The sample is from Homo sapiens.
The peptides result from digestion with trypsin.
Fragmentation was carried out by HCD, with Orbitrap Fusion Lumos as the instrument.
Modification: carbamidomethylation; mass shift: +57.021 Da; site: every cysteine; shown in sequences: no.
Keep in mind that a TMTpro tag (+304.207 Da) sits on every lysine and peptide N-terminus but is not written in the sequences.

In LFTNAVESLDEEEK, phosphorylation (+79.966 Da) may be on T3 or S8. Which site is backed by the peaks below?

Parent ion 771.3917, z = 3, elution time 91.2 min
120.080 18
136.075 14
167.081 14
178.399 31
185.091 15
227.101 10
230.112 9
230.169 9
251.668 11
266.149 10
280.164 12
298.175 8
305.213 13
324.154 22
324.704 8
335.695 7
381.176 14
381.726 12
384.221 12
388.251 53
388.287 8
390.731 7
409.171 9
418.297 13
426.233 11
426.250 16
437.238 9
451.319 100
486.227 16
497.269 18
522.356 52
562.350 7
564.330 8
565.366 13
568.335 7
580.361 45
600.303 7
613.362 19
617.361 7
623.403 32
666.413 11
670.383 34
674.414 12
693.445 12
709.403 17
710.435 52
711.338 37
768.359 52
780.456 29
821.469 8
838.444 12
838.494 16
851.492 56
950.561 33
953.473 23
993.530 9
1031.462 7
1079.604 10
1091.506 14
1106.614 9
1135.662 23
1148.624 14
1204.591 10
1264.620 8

The site of modification is S8; the peptide is LFTNAVES(ph)LDEEEK. A modification at S8 accounts for b4 at 780.456, b5 at 851.492 and b6 at 950.561, whereas one at T3 does not.

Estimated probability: 0.99
Marked peaks: 120.080 [Imm-F], 305.213 [cleaved tag], 418.297 [b1], 451.319 [y1], 562.350 [y2-H2O], 565.366 [b2], 580.361 [y2], 666.413 [b3], 709.403 [y3], 780.456 [b4], 838.444 [y4], 851.492 [b5], 950.561 [b6], 953.473 [y5], 1079.604 [b7], 1148.624 [b8-H3PO4], 1264.620 [y8-H3PO4]